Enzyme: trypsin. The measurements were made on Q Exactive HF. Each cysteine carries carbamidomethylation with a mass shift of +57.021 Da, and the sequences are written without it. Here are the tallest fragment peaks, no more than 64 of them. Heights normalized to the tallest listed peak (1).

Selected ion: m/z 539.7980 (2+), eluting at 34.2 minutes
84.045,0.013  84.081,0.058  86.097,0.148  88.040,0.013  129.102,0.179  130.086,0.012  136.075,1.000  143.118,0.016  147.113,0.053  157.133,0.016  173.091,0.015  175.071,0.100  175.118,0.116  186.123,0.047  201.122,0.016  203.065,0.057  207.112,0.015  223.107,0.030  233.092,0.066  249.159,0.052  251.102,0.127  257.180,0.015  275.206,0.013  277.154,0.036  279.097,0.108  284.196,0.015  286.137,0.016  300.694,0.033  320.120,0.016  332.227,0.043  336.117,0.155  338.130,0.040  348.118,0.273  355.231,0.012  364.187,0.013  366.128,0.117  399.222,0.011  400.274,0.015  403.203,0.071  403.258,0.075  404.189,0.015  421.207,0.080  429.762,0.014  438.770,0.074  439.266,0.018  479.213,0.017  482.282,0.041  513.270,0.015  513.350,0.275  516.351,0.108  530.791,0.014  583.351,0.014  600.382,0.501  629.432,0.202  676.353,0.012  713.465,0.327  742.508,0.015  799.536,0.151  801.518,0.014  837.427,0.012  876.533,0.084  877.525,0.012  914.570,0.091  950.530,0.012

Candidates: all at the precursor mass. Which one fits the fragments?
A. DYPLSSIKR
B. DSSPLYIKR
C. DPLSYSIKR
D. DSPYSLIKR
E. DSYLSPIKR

Answer: E
Matches (b and y ions) = 3 for A, 5 for B, 2 for C, 5 for D and 12 for E.

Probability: 99%
Peak annotations:
175.118	y1 +R
513.350	y4 +PIK
257.180	y4²⁺
600.382	y5 +S
300.694	y5²⁺
713.465	y6 +L
876.533	y7 +Y
438.770	y7²⁺
482.282	y8²⁺ +S
203.065	b2 +DS
366.128	b3 +Y
479.213	b4 +L
583.351	y5-NH3
429.762	y7-H2O²⁺
348.118	b3-H2O
88.040	a1
175.071	a2
338.130	a3
530.791	parent-H2O²⁺
201.122	int(LS)
223.107	int(SY-CO)
233.092	int(SY-H2O)
249.159	int(YL-CO)
251.102	int(SY)
277.154	int(YL)
364.187	int(SYL)
84.081	immonium K-NH3
86.097	immonium L/I
136.075	immonium Y
Probable co-eluting peptide: YDGIILAGKK/2 at m/z 539.32, with y1 147.113, y2 275.206, b2 279.097, y3 332.227, b3 336.117, y5 516.351, y6 629.432, y8 799.536, y9 914.570